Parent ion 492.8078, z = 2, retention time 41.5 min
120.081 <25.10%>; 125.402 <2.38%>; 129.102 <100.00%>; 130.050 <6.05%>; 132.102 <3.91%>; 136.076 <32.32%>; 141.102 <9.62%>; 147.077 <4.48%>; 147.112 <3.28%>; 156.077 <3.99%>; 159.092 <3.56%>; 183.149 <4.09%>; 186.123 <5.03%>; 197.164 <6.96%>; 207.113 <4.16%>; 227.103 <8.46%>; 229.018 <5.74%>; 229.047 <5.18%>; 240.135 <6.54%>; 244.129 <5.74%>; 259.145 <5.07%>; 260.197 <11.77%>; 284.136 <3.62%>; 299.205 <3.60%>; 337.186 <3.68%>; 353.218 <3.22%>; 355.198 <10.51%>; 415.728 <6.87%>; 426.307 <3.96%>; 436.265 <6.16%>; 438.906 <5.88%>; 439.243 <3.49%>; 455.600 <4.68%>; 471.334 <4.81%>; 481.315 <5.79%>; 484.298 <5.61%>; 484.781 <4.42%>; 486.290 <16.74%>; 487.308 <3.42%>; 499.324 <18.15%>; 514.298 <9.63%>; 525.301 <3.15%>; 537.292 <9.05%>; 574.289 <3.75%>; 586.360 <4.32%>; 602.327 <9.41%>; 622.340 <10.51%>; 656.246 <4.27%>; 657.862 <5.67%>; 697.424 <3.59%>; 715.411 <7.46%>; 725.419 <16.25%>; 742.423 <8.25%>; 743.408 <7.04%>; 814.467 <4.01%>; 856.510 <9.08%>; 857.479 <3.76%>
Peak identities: 132.102 [y1], 186.123 [b2], 260.197 [y2], 299.205 [b3], 481.315 [b5-H2O], 484.298 [parent-NH3++], 486.290 [y4], 499.324 [b5], 697.424 [a7], 725.419 [b7], 856.510 [y8]
Top candidate: KGITVPEKL [very strong, 99%]
Molecular formula: C45H81N11O13
Share of listed intensity explained: 20%
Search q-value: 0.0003
Observed mass: 983.601 Da

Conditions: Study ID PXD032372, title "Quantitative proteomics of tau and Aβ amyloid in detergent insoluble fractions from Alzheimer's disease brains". The sample material stems from Homo sapiens. Experimental condition: material: frontal cortex; clinical group: Alzheimer's disease. Proteins were cut into peptides with Lys-N. Measured on Orbitrap Eclipse (HCD).